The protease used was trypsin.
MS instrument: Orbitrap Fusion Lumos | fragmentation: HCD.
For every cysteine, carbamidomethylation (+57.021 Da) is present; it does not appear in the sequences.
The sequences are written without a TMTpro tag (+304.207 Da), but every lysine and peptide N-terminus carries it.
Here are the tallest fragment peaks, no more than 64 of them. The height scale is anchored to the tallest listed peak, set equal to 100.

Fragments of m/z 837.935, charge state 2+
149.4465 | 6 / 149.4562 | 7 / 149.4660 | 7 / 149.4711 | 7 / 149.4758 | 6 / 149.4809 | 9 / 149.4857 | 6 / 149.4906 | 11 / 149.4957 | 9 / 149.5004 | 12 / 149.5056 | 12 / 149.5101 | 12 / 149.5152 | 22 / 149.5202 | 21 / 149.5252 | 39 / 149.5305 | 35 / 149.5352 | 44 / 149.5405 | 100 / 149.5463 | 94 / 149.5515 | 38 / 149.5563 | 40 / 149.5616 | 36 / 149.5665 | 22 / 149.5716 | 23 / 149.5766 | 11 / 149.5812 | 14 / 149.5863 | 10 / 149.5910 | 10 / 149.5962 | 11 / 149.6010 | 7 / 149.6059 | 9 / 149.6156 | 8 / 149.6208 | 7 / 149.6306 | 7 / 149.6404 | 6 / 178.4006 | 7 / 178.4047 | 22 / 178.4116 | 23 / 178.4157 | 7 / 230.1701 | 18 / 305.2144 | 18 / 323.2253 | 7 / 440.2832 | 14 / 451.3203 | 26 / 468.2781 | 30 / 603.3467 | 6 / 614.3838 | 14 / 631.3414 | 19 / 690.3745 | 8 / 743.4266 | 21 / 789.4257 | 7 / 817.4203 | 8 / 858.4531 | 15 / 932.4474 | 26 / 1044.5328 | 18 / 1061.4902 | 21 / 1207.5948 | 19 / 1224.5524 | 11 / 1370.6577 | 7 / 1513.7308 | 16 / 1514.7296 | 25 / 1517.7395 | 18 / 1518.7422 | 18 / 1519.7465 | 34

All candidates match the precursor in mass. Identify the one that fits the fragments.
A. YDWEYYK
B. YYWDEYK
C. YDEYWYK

Chosen: B (YYWDEYK). Matching b and y ions: 6 for A, 12 for B and 6 for C.

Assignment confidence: very high
Assigned peaks: b1 (468.2781), b4 (932.4474), y1 (451.3203), y3 (743.4266), b5 (1061.4902), b2 (631.3414), y6 (1207.5948), intact tag (305.2144), y5 (1044.5328), y4 (858.4531), a1 (440.2832), y2 (614.3838), b6 (1224.5524), b3 (817.4203), a3 (789.4257), a2 (603.3467)